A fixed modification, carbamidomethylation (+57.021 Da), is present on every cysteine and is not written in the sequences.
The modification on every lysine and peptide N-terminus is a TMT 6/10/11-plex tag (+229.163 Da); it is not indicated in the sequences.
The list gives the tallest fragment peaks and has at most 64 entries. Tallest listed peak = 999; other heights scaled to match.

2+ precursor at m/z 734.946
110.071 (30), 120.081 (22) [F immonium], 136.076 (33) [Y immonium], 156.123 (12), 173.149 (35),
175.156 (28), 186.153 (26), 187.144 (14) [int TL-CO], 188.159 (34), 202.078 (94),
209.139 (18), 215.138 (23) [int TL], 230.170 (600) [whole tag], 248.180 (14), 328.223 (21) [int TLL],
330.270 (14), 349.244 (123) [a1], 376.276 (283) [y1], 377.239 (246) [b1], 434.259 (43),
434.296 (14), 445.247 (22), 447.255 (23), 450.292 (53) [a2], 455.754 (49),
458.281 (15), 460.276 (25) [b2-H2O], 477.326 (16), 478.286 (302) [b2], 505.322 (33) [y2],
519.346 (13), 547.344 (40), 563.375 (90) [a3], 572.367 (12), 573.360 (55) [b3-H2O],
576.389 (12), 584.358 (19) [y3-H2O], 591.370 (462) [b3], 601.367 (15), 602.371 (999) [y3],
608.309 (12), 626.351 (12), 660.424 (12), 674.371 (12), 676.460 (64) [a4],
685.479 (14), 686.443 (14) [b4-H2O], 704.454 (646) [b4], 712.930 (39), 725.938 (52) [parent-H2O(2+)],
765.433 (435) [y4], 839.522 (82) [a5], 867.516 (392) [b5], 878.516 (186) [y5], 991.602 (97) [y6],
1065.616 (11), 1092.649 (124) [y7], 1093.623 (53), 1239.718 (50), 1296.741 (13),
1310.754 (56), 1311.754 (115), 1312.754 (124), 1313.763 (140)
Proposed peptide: FTLLYPEK (prob. 0.99)
Formula: C66[13C]8H115N11[15N]2O17; Monoisotopic mass: 1467.8743 Da; Explained intensity: 82%; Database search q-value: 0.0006; Measured neutral mass: 1467.877 Da; Residues the ladder does not order: none

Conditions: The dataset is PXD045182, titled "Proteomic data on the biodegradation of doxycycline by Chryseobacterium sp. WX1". Source species: Chryseobacterium sp. P567. Sample details: strain: WX1; material: cells; time: 24 h; medium: doxycycline degradation medium. Enzymatic digestion was performed using trypsin. Run on Orbitrap Exploris 480, fragmented with HCD.